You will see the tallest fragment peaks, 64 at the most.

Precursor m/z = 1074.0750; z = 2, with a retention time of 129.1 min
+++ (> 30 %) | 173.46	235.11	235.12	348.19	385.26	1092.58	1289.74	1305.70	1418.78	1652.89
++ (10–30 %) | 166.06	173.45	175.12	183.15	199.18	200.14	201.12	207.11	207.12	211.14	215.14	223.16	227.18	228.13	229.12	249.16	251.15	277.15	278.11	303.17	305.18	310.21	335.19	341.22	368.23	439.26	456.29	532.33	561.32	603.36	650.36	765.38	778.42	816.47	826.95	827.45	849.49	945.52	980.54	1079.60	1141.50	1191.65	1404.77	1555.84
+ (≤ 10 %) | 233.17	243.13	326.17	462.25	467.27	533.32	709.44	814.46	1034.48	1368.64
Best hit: YALFPHLNVFENVAFPLR, confident
Modified residues: none
Chemical formula: C105H151N25O24
Monoisotopic mass: 2146.1364 Da
Share of listed intensity explained: 65%
Bond coverage: 14 of 17
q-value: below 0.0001
Species: Fusobacterium nucleatum
Precursor neutral mass: 2146.135 Da
Order not fixed by the main ion series: Y1-A2, N12-V13, P16-L17
Fragment matches: 175.12 -> y1 | 183.15 -> PL-CO internal | 200.14 -> LN-CO internal | 207.11 -> a2 | 207.12 -> PH-CO internal | 211.14 -> PL internal | 223.16 -> HL-CO internal | 228.13 -> LN internal | 235.11 -> b2 | 235.12 -> PH internal | 251.15 -> HL internal | 348.19 -> b3 | 368.23 -> y3-NH3 | 385.26 -> y3 | 462.25 -> PHLN internal | 532.33 -> y4 | 561.32 -> PHLNV internal | 603.36 -> y5 | 778.42 -> y13++ | 816.47 -> y7 | 826.95 -> y14++ | 827.45 -> y14++ 13C | 945.52 -> y8 | 1092.58 -> y9 | 1191.65 -> y10 | 1305.70 -> y11 | 1418.78 -> y12 | 1555.84 -> y13 | 1652.89 -> y14

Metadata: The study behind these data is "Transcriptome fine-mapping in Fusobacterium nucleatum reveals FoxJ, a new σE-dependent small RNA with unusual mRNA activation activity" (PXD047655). The analysed material came from Fusobacterium nucleatum subsp. nucleatum ATCC 23726. Experimental condition: strain: ATCC 23726; material: cells; genome: NZ_CP028109.1. Digestion enzyme: trypsin. Fragmentation was carried out by HCD, with Orbitrap Fusion as the instrument.